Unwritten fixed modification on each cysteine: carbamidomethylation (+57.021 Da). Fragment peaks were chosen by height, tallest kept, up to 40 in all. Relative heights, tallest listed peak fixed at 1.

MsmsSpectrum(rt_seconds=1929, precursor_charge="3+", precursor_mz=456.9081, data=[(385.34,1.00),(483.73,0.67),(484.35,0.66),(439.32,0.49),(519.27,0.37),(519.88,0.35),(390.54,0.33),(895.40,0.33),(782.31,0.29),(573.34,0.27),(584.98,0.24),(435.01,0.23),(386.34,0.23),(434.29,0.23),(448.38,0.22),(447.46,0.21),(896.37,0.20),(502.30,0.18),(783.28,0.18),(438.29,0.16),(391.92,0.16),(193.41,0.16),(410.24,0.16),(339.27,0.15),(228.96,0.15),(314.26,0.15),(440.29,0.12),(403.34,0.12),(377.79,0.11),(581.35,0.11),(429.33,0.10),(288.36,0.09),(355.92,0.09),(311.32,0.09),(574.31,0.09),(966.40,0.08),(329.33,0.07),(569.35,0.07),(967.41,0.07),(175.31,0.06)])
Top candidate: EAMAHPYLAPIR - 0.99
PTMs: none; Error: +0.3 ppm; Explained intensity: 58%; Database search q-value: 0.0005; Protein's organism: Chlamydomonas reinhardtii; Neutral mass: 1367.702 Da; Order taken from the database: E1-A2, H5-Y7
Marked peaks: 385.34 y3 | 483.73 y8^2 | 519.27 y9^2 | 390.54 y10^3 | 895.40 b8-18 | 782.31 b7-18 | 584.98 y10^2 | 386.34 y3 13C | 448.38 b8-18^2 | 896.37 b8-18 13C | 783.28 b7-18 13C | 438.29 y4-18 | 391.92 b7-18^2 | 193.41 y3^2 | 228.96 y4^2 | 314.26 b3-18 | 403.34 b4 | 288.36 y2 | 966.40 y8 or b9-18 | 569.35 y5 | 175.31 y1

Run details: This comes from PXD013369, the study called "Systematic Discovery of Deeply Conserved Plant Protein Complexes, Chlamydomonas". The specimen is from Chlamydomonas reinhardtii. Sample conditions: run type: fraction series; material: whole cells; fraction: 50. Protein cleavage by trypsin. Fragmentation method: CID. MS2 resolution: low (0.5 m/z tolerance).